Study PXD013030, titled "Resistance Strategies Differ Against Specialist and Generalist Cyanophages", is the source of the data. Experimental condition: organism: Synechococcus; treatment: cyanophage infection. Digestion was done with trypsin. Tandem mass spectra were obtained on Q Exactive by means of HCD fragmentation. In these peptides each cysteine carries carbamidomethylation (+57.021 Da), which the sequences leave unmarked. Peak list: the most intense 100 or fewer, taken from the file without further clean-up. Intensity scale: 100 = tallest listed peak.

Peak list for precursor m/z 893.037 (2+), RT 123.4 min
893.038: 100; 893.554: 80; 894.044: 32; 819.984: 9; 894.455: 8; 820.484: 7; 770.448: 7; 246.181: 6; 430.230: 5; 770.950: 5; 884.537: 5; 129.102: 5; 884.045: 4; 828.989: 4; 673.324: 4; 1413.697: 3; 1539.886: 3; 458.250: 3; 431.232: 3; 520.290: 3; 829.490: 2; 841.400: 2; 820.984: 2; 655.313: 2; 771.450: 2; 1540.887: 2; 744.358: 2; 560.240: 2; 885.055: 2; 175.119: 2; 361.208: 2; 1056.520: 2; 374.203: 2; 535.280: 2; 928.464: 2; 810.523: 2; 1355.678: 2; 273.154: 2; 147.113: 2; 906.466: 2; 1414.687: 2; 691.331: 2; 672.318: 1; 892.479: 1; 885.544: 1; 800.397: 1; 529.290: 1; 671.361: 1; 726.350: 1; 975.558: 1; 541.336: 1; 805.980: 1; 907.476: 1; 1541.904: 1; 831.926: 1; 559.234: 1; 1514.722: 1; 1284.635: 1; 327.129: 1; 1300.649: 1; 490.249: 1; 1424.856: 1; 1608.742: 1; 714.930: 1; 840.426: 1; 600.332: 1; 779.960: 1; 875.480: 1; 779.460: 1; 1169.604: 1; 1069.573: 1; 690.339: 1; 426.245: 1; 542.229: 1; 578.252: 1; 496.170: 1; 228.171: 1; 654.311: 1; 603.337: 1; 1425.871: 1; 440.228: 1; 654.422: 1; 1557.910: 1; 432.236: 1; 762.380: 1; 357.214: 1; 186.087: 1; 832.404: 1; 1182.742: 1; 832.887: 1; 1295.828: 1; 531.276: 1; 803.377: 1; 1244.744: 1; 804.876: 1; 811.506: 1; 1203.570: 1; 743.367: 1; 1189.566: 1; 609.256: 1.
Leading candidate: KVEAIIRPFKLEDVK
Certainty: 0.99
Modified residues: none | Chemical formula: C83H141N21O22 | Monoisotopic mass: 1784.0560 Da | Share of listed intensity explained: 45% | Backbone bonds with an ion: 11 of 14 | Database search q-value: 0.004 | Observed mass: 1784.059 Da | Stretches of unproven order: A4-I5, P8-K10
Fragment assignments: 129.102 -> y1-18 | 147.113 -> y1 | 228.171 -> b2 | 246.181 -> y2 | 357.214 -> b3 | 361.208 -> y3 | 490.249 -> y4 | 541.336 -> b5 | 603.337 -> y5 | 654.422 -> b6 | 714.930 -> y12^2+ | 770.448 -> b13^2+ | 770.950 -> b13^2+ M+1 | 771.450 -> b13^2+ M+2 | 779.460 -> y13^2+ | 779.960 -> y13^2+ M+1 | 810.523 -> b7 | 819.984 -> b14^2+ | 820.484 -> b14^2+ M+1 | 820.984 -> b14^2+ M+2 | 828.989 -> y14^2+ | 829.490 -> y14^2+ M+1 | 884.045 -> prec-18^2+ | 893.038 -> prec^2+ | 975.558 -> y8 | 1182.742 -> b10 | 1244.744 -> y10 | 1295.828 -> b11 | 1424.856 -> b12 | 1425.871 -> b12 M+1 | 1539.886 -> b13 | 1540.887 -> b13 M+1 | 1557.910 -> y13